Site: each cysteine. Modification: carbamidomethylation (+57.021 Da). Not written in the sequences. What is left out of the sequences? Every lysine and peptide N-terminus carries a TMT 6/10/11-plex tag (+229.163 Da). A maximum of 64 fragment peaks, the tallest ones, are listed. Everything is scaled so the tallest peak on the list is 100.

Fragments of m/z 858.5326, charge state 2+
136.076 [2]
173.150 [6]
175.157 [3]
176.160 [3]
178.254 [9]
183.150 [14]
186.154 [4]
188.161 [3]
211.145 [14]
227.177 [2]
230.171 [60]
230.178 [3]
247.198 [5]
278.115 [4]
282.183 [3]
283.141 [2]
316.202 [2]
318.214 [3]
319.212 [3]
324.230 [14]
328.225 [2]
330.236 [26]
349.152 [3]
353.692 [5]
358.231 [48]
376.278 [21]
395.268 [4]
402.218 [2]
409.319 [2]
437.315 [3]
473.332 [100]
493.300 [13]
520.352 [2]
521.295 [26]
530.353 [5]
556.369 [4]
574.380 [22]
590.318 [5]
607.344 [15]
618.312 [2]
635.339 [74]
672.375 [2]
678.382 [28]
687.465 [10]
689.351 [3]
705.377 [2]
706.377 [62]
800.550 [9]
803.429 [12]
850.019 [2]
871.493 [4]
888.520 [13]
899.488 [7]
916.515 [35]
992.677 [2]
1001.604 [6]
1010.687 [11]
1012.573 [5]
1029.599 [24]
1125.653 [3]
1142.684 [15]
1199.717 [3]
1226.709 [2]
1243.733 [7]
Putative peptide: QYNAPILLTPK
Assignment confidence: almost certain, 99%
Theoretical neutral mass: 1715.0387 Da; Error: +6.9 ppm; Protein match: Putative cell wall binding repeat 2-containing protein (Dhaf_2155, B8FS51); Residues: 92-102; Order not shown by the fragments: none
Identified fragments: 376.278 is y1; 473.332 is y2; 574.380 is y3; 687.465 is y4; 800.550 is y5; 1010.687 is y7; 358.231 is b1; 521.295 is b2; 635.339 is b3; 706.377 is b4; 803.429 is b5; 916.515 is b6; 1029.599 is b7; 1142.684 is b8; 1243.733 is b9; 556.369 is y3-H2O; 992.677 is y7-H2O; 618.312 is b3-NH3; 689.351 is b4-NH3; 899.488 is b6-NH3; 1012.573 is b7-NH3; 1125.653 is b8-NH3; 1226.709 is b9-NH3; 330.236 is a1; 493.300 is a2; 607.344 is a3; 678.382 is a4; 888.520 is a6; 1001.604 is a7; 850.019 is p-NH3++; 183.150 is int. PI-CO; 211.145 is int. PI; 227.177 is int. IL; 278.115 is int. YN; 282.183 is int. API; 283.141 is int. NAP; 324.230 is int. PIL; 328.225 is int. LLT; 349.152 is int. YNA; 395.268 is int. APIL; 437.315 is int. PILL; 136.076 is imm(Y); 230.171 is tag ion

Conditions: Species sampled: Desulfitobacterium hafniense DCB-2. The sample: strain: DCB-2; material: cells; extract: OFF-Gel peptide fraction; fraction: 12. Protein digestion was performed with trypsin. Instrument used: Orbitrap Fusion Lumos. Fragmentation used: HCD.